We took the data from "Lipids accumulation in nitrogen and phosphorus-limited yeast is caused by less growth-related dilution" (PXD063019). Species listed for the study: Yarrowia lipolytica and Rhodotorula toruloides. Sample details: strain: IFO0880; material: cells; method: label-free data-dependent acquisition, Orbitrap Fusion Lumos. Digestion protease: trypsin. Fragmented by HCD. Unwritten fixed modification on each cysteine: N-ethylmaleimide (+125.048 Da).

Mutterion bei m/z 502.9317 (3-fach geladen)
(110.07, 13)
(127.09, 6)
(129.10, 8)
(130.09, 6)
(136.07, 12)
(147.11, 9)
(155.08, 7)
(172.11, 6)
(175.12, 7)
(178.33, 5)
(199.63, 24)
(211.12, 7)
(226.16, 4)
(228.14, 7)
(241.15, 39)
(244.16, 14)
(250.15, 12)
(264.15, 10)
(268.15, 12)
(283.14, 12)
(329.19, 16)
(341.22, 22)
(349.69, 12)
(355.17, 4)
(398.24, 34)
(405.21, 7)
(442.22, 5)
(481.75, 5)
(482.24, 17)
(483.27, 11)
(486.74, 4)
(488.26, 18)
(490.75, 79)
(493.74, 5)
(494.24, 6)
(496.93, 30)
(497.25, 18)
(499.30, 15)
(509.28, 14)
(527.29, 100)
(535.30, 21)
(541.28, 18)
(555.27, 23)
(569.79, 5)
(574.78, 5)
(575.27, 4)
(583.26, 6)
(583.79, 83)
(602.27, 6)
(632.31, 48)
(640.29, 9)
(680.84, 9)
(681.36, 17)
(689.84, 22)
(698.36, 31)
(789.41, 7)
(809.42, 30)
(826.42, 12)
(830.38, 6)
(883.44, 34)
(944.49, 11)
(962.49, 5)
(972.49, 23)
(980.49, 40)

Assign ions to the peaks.
110.07: imm(H), 127.09: internal-PG-CO, 129.10: y(1)-H2O, 130.09: y(1)-NH3, 136.07: imm(Y), 147.11: y(1), 155.08: internal-PG, 211.12: b(2)-NH3, 226.16: y(2)-H2O, 228.14: b(2), 244.16: y(2), 264.15: b(5)^2+, 268.15: y(5)^2+, 283.14: internal-PGQ, 329.19: b(3), 341.22: y(3), 349.69: y(6)^2+, 398.24: y(4), 442.22: y(8)^2+, 482.24: y(9)-NH3^2+, 486.74: b(9)^2+, 490.75: y(9)^2+, 496.93: precursor-H2O^3+, 497.25: precursor-NH3^3+, 499.30: a(5), 509.28: b(5)-H2O, 527.29: b(5), 535.30: y(5), 541.28: y(10)^2+, 555.27: b(10)^2+, 574.78: b(11)-H2O^2+, 575.27: b(11)-NH3^2+, 583.26: internal-PGQYH, 583.79: b(11)^2+, 632.31: b(12)^2+, 680.84: b(13)^2+, 681.36: b(7), 698.36: y(6), 809.42: b(8), 826.42: y(7), 883.44: y(8), 944.49: a(9), 972.49: b(9), 980.49: y(9)

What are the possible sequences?
ARTPTPGQYHGPPK (0.99)